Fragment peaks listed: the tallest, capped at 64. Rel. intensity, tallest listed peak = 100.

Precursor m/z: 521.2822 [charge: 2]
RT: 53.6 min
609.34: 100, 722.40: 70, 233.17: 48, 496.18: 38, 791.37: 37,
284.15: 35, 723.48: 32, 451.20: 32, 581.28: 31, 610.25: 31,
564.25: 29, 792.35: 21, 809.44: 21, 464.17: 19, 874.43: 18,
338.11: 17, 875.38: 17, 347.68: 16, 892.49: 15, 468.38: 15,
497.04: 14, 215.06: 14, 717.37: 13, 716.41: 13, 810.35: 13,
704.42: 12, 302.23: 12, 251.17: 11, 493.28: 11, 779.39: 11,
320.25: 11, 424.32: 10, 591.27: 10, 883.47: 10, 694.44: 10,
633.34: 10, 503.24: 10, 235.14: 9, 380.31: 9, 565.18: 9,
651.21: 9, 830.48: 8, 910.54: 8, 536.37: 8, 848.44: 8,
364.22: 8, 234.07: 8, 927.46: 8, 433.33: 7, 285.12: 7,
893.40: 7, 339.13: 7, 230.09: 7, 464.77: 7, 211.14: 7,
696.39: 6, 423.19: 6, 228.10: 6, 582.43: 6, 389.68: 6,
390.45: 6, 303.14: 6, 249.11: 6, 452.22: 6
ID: SAAEHLISTL
Estimated probability: 99%
Modified residues: none
Mass error: -0.4 ppm
Share of listed intensity explained: 52%
Backbone bonds with an ion: 7 of 9
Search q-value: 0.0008
Measured neutral mass: 1040.550 Da
Order not fixed by the main ion series: S1-A2, E4-H5
Interpreted peaks: 233.17 -> y2; 320.25 -> y3; 433.33 -> y4; 883.47 -> y8; 230.09 -> b3; 496.18 -> b5; 609.34 -> b6; 722.40 -> b7; 809.44 -> b8; 910.54 -> b9; 302.23 -> y3-H2O; 591.27 -> b6-H2O; 704.42 -> b7-H2O; 791.37 -> b8-H2O; 892.49 -> b9-H2O; 694.44 -> a7; 497.04 -> b5 iso1; 610.25 -> b6 iso1; 723.48 -> b7 iso1; 792.35 -> b8-H2O iso1; 810.35 -> b8 iso1; 893.40 -> b9-H2O iso1

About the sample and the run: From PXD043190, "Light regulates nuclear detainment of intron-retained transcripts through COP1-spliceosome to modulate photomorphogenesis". This sample is of Arabidopsis thaliana origin. Conditions of this sample: genotype: DCS6 overexpression (YFP tag); treatment: immunoprecipitation bait DCS6 (YFP tag). Digestion was done with trypsin. Spectra from Orbitrap Fusion, fragmentation method HCD. Fragment tolerance: 0.5 m/z.